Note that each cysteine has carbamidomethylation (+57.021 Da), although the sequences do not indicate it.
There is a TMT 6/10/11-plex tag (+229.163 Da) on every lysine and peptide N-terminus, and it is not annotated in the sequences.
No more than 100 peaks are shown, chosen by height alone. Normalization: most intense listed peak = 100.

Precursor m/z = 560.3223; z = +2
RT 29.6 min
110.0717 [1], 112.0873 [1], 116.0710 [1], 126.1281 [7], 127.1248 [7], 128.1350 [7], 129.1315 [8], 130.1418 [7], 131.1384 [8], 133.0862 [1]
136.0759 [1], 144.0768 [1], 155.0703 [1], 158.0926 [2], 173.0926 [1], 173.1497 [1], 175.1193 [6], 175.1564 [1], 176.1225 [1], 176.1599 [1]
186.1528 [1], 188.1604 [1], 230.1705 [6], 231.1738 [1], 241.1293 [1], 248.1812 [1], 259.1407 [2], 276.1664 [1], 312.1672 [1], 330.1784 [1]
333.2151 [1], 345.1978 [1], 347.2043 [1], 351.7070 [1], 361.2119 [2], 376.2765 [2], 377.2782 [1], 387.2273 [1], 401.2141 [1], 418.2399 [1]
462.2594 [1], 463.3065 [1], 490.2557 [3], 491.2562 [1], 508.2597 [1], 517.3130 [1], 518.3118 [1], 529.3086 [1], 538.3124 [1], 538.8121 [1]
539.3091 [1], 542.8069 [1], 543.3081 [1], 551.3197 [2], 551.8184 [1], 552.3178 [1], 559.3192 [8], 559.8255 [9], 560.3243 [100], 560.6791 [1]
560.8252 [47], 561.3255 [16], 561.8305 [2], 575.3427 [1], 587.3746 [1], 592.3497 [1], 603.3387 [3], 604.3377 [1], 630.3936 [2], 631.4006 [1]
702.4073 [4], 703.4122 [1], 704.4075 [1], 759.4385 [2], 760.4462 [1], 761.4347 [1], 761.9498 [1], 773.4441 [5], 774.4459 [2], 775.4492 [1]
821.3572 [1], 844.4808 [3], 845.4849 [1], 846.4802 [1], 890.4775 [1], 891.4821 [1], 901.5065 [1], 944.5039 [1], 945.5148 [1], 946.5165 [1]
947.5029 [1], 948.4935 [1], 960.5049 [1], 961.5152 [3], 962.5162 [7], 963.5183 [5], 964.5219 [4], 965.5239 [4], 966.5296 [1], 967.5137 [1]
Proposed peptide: MELVAATR
Posterior probability: 0.99
Chemical formula: C45[13C]4H87N12[15N]O14S
Error: -1.8 ppm
Share of listed intensity explained: 80%
Cleavages seen: 7 of 7
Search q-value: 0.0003
Neutral mass: 1118.630 Da
Stretches of unproven order: none
Matched peaks:
112.0873	imm R-NH3
126.1281	reporter
127.1248	reporter
128.1350	reporter
129.1315	reporter
130.1418	reporter
131.1384	reporter
158.0926	y1-NH3
173.0926	int(AT)
175.1193	y1
176.1225	y1 iso1
230.1705	cleaved tag
231.1738	cleaved tag iso1
259.1407	y2-NH3
276.1664	y2
330.1784	y3-NH3
333.2151	a1
347.2043	y3
361.2119	b1
401.2141	y4-NH3
418.2399	y4
462.2594	a2
490.2557	b2
491.2562	b2 iso1
517.3130	y5
518.3118	y5 iso1
551.3197	prec-H2O^2+
551.8184	prec-H2O^2+ iso1
552.3178	prec-H2O^2+ iso2
560.3243	prec^2+
560.8252	prec^2+ iso1
561.3255	prec^2+ iso2
561.8305	prec^2+ iso3
575.3427	a3
603.3387	b3
604.3377	b3 iso1
630.3936	y6
631.4006	y6 iso1
702.4073	b4
703.4122	b4 iso1
759.4385	y7
760.4462	y7 iso1
773.4441	b5
774.4459	b5 iso1
775.4492	b5 iso2
844.4808	b6
845.4849	b6 iso1

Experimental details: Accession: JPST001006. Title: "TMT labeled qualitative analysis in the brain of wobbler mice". Organism: Mus musculus. Sample details: material: brain; tmt mix: wobbler and wild type; fraction: 12. Proteins were proteolysed with trypsin. Which instrument? Q Exactive.